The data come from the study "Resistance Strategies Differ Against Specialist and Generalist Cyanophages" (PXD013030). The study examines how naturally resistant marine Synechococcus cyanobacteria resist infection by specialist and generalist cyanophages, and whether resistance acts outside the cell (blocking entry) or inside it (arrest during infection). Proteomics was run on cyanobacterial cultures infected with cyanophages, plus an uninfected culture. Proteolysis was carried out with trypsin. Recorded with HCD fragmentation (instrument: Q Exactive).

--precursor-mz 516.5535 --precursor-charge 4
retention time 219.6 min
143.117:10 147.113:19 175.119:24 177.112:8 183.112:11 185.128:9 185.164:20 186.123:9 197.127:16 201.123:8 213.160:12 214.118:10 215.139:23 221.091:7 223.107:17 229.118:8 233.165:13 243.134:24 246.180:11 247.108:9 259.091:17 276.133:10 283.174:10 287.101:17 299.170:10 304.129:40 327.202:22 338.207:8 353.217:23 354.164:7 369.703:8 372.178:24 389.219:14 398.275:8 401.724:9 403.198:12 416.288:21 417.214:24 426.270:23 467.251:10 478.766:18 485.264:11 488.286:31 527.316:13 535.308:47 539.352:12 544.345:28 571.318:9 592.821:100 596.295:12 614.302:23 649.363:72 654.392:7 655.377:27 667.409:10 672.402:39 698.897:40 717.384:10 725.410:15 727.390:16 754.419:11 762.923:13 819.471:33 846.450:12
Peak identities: y1 at 175.119, y5 at 571.318, y8++ at 478.766, y9++ at 535.308, y10++ at 592.821, y11++ at 649.363, y12++ at 698.897, y13++ at 762.923, y14++ at 819.471, y17++++ at 488.286, b2 at 213.160, b3 at 327.202, b4 at 426.270, b5 at 539.352, b6 at 667.409, y13-NH3++ at 754.419, a2 at 185.164, a4 at 398.275
Interpretation: LVNVLQVLDLTQRPAVER (almost certain)
Mods: none; Theoretical neutral mass: 2062.1899 Da; Share of listed intensity explained: 42%; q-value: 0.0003; Neutral mass: 2062.185 Da; Residues the ladder does not order: T11-R13, P14-E17